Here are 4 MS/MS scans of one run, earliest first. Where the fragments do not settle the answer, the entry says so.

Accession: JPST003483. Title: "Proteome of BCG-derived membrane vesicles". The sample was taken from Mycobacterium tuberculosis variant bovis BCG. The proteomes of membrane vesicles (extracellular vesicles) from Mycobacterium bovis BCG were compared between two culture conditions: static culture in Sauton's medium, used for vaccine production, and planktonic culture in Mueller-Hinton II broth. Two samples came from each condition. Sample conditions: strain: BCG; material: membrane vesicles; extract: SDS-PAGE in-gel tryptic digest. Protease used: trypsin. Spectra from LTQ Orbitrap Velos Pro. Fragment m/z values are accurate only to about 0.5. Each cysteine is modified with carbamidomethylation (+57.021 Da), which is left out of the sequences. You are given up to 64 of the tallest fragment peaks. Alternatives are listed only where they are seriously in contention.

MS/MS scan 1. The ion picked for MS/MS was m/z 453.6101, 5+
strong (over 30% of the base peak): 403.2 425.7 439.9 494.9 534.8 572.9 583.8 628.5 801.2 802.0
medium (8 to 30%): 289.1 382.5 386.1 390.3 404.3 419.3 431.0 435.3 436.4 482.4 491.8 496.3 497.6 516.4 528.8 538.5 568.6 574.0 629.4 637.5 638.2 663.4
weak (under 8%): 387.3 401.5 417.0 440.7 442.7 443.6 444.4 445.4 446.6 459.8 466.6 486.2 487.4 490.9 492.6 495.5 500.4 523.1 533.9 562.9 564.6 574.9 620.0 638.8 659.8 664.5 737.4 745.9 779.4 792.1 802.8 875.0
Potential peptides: {"LGEHNIDVLEGNEQFINAAK + an iron(III) ion in place of three protons (+52.911 Da) (site open)": "fairly confident, 90%"}
Protein: Trypsin (P00761)
Assignments: 289.1: y3 | 390.3: b7++ | 403.2: y4 | 404.3: y4 isotope | 419.3: b4-H2O | 439.9: b8++ | 496.3: b9++ | 516.4: y5 | 572.9: y10++ | 637.5: y11++ or b12-H2O++ | 663.4: y6 | 737.4: b13++ | 779.4: b7 | 801.2: y14++ or b14++ | 875.0: b15++

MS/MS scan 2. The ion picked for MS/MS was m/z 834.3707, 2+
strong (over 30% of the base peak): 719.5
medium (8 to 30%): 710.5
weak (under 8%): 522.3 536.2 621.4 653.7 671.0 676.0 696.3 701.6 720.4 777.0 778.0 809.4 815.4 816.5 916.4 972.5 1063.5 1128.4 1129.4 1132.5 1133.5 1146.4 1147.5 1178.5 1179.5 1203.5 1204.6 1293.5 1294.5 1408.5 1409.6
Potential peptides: {"DDPHACYSTVFDKL": "confident, 99%"}
Modified residues: only the fixed ones
Precursor mass error: -1.7 ppm
Protein: Albumin (ALB, P02769)
Assignments: 522.3: y4 | 536.2: b5 | 671.0: y11++ | 710.5: y12-H2O++ | 719.5: y12++ | 777.0: y13++ | 1128.4: b10-H2O | 1132.5: y9 | 1133.5: y9 isotope | 1146.4: b10 | 1147.5: b10 isotope | 1203.5: y10 | 1204.6: y10 isotope | 1293.5: b11 | 1294.5: b11 isotope | 1408.5: b12 | 1409.6: b12 isotope

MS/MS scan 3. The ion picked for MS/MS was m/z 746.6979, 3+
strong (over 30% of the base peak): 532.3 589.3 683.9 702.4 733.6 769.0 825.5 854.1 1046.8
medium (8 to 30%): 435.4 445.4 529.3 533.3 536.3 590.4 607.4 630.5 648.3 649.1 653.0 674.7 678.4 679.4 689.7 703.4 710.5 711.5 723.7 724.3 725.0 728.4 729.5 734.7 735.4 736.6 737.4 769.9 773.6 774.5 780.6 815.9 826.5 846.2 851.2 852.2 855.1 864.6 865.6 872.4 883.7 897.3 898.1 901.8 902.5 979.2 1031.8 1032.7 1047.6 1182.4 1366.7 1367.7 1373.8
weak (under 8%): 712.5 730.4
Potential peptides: unassigned

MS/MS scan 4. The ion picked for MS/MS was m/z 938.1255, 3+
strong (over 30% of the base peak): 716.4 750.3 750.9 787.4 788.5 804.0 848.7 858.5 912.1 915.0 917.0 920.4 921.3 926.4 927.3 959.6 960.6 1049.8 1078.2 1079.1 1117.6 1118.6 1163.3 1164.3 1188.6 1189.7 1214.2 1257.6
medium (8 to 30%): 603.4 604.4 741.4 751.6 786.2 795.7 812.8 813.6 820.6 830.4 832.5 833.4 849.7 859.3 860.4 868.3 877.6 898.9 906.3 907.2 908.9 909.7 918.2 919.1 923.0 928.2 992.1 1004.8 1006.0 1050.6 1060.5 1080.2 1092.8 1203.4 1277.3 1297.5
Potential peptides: none found